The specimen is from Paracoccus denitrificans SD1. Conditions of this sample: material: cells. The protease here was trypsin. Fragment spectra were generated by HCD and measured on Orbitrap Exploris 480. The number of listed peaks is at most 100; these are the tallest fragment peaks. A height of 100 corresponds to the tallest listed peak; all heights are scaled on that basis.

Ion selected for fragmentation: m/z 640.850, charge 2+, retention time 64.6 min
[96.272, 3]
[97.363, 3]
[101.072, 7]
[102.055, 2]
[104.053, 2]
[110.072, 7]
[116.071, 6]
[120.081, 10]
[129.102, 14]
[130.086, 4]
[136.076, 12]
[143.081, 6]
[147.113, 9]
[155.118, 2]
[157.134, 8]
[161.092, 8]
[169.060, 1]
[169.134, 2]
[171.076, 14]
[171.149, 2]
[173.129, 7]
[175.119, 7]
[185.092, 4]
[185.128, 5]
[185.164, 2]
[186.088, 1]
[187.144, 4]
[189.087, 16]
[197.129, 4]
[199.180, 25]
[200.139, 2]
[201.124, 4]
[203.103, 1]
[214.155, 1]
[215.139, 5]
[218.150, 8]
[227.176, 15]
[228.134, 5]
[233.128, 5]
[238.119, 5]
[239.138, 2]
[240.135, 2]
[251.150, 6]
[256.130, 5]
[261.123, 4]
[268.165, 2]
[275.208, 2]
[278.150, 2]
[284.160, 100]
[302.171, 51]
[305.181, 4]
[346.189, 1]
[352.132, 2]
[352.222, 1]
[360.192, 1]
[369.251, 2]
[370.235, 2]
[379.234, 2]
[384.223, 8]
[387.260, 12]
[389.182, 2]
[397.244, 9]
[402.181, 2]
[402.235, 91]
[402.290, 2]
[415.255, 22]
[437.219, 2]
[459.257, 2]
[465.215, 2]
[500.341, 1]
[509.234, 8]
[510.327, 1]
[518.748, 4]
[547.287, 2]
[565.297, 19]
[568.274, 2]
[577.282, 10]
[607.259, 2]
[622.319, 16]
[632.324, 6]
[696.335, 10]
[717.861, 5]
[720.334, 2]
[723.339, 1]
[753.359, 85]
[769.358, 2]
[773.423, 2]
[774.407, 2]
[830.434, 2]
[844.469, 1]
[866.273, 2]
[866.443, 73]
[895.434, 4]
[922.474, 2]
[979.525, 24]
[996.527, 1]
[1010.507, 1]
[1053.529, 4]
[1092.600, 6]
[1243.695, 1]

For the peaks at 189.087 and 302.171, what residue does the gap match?
Spacing 113.084 -> leucine or isoleucine (L/I), residue mass 113.084.

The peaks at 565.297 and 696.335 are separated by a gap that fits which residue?
The two peaks differ by 131.038; this matches methionine (M), residue mass 131.040.

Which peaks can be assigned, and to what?
284.160: b3-H2O, 402.235: y4, 753.359: y7, 866.443: y8, 302.171: b3, 199.180: int LI-CO, 979.525: y9, 415.255: b4, 565.297: y5, 189.087: b2, 227.176: int LI, 129.102: y1-H2O, 171.076: b2-H2O, 136.076: imm. Y, 387.260: a4, 696.335: y6, 397.244: b4-H2O, 147.113: y1, 384.223: y4-H2O, 161.092: a2, 218.150: y2, 238.119: int PSA-H2O, 256.130: int PSA, 215.139: int TL, 233.128: int YP-CO, 305.181: y3, 261.123: int YP, 130.086: y1-NH3, 187.144: int TL-CO, 185.092: int PS, 197.129: int TL-H2O, 201.124: y2-NH3, 465.215: int LGMY, 104.053: imm. M, 547.287: y5-H2O, 352.132: int GMY, 200.139: y2-H2O, 510.327: b5-H2O

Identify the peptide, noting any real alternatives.
STLILGMYPSAK
Match confidence: 99%

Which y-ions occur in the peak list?
y1, y2, y3, y4, y5, y6, y7, y8 and y9.

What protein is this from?
Transcriptional regulator, GntR family (Pden_0680, A1AZU8), residues 155 to 166.

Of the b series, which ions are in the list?
b2, b3 and b4.

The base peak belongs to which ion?
Ion b3-H2O is the peak at m/z 284.160: the first 3 residues (STL), charge 1+ after loss of water.